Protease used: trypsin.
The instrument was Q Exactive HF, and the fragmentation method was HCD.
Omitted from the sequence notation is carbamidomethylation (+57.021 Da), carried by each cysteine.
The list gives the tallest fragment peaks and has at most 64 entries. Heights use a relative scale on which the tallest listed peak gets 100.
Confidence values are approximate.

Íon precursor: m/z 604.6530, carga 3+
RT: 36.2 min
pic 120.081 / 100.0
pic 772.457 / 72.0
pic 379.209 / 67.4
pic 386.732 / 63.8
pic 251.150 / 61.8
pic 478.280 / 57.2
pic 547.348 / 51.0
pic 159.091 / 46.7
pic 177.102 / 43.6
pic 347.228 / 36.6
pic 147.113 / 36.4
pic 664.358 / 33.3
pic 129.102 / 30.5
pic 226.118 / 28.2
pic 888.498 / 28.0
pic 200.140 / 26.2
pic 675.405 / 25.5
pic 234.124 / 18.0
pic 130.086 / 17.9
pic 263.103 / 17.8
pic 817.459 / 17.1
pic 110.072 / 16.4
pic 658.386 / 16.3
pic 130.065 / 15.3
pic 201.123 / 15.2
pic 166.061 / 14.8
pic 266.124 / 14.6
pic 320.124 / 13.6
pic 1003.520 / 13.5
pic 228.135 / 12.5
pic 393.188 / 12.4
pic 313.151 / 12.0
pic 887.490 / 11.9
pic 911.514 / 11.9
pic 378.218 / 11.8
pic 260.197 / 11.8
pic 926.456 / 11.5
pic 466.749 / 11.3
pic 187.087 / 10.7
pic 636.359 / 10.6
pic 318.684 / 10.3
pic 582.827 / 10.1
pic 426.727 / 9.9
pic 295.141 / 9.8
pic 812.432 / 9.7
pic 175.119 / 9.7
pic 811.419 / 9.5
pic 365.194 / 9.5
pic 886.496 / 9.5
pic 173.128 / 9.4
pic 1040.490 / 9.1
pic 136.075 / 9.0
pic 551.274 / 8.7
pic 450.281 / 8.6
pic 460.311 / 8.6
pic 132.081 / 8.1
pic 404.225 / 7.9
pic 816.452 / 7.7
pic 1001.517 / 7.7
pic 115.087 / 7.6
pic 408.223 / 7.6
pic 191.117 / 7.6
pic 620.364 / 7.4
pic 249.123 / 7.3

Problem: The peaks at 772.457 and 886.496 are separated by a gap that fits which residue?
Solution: Gap: 114.039 | Match: asparagine (N) | Residue mass: 114.043

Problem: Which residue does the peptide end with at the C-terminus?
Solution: Lysine, written K.

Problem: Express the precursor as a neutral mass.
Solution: With 1.00728 as the proton mass, (m/z − 1.00728) × 3 = 1810.937 Da.

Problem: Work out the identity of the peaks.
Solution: 147.113 (y_1 +K); 260.197 (y_2 +L); 347.228 (y_3 +S); 460.311 (y_4 +I); 547.348 (y_5 +S); 675.405 (y_6 +Q); 772.457 (y_7 +P); 386.732 (y_7++); 886.496 (y_8 +N); 1001.517 (y_9 +D); 251.150 (b_2 +IH); 379.209 (b_3 +Q); 478.280 (b_4 +V); 664.358 (b_5 +W); 811.419 (b_6 +F); 926.456 (b_7 +D); 1040.490 (b_8 +N); 129.102 (y_1-H2O); 130.086 (y_1-NH3); 658.386 (y_6-NH3); 378.218 (y_7-NH3++); 450.281 (a_4); 636.359 (a_5); 173.128 (int SI-CO); 200.140 (int QV-CO); 201.123 (int SI); 226.118 (int PQ); 228.135 (int QV); 263.103 (int FD); 266.124 (int HQ); 295.141 (int PQS-H2O); 313.151 (int PQS); 365.194 (int HQV); 551.274 (int HQVW); 110.072 (immonium H); 120.081 (immonium F); 159.091 (immonium W)

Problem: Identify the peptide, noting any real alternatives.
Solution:
#1 IHQVWFDNPQSISLK, firm, 99%

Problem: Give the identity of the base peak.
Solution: What appears at m/z 120.081 is immonium F, namely the immonium ion of phenylalanine.

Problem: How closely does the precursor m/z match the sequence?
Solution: Calculated m/z: 604.6528; error: +0.3 ppm.